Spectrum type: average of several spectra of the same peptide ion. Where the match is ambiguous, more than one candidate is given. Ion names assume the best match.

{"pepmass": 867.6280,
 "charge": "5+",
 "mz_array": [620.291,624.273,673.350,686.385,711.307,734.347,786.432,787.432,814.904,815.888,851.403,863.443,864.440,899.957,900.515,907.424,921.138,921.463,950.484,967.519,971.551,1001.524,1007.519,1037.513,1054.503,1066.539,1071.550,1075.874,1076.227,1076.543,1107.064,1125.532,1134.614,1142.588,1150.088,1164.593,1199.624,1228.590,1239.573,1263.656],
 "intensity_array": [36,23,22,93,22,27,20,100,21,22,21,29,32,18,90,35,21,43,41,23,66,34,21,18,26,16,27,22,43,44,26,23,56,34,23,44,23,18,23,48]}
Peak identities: 1228.590 -> y(10), 814.904 -> y(14)++, 864.440 -> y(15)++ +V, 899.957 -> y(16)++ +A, 950.484 -> y(17)++ +T, 1071.550 -> y(19)++ +EI, 1107.064 -> y(20)++ +A, 1142.588 -> y(21)++ +A
First choice: FDGTPWSTDKDGIIMC(cam)LLAAEITAVTGKNPQEHYNELAK [possible]

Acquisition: This one is from Escherichia coli. Fragmentation technique: HCD.